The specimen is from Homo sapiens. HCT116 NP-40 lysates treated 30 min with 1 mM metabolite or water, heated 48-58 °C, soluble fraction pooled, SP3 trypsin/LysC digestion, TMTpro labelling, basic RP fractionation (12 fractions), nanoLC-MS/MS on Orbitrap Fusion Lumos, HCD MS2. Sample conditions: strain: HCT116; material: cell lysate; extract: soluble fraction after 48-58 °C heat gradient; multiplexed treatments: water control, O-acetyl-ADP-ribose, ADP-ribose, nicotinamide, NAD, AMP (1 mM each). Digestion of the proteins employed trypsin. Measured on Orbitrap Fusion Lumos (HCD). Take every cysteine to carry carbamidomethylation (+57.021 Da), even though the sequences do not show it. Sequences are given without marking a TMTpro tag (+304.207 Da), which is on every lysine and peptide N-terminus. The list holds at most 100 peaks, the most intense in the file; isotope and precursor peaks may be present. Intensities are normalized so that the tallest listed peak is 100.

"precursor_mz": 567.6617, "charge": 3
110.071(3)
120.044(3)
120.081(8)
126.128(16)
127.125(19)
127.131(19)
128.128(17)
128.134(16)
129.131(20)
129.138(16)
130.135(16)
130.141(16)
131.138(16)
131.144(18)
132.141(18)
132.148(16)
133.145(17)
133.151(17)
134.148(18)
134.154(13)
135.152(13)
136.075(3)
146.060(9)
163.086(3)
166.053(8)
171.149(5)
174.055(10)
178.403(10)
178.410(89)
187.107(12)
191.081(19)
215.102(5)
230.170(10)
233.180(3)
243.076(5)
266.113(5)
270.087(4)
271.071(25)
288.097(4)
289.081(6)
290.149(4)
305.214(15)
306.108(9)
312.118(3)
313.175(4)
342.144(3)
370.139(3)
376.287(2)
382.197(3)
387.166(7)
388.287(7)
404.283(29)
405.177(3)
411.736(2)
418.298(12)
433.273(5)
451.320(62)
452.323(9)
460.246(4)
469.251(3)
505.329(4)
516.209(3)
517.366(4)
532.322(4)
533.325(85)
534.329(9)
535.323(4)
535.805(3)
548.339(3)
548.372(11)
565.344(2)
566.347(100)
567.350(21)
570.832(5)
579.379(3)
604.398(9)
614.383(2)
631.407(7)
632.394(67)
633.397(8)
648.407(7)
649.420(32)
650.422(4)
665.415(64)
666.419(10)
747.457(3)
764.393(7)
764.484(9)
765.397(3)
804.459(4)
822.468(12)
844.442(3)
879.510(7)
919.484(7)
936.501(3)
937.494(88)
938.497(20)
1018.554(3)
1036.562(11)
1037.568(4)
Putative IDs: {"VEVW(+3.99)DVVDK": "90%"}
Modifications: oxidation to kynurenine on W4
Molecular formula: C65[13C]14H127N13[15N]4O23
Theoretical neutral mass: 1699.9642 Da
Share of listed intensity explained: 63%
Cleavages seen: 7 of 8
Protein's organism: Homo sapiens
Observed mass: 1699.963 Da
Assignments: 451.320 y1, 665.415 y3, 764.484 y4, 879.510 y5, 404.283 b1, 533.325 b2, 632.394 b3, 822.468 b4, 937.494 b5, 1036.562 b6, 548.339 y2-H2O, 747.457 y4-NH3, 614.383 b3-H2O, 804.459 b4-H2O, 919.484 b5-H2O, 1018.554 b6-H2O, 376.287 a1, 505.329 a2, 604.398 a3, 187.107 internal-DV-CO, 215.102 internal-DV, 290.149 internal-VW(+3.99), 306.108 internal-W(+3.99)D, 405.177 internal-VW(+3.99)D, 305.214 cleaved tag, 126.128 reporter ion, 127.125 reporter ion, 127.131 reporter ion, 128.128 reporter ion, 128.134 reporter ion, 129.131 reporter ion, 129.138 reporter ion, 130.135 reporter ion, 130.141 reporter ion, 131.138 reporter ion, 131.144 reporter ion, 132.141 reporter ion, 132.148 reporter ion, 133.145 reporter ion, 133.151 reporter ion, 134.148 reporter ion, 134.154 reporter ion, 135.152 reporter ion, 452.323 y1 isotope, 534.329 b2 isotope, 633.397 b3 isotope, 666.419 y3 isotope, 938.497 b5 isotope, 1037.568 b6 isotope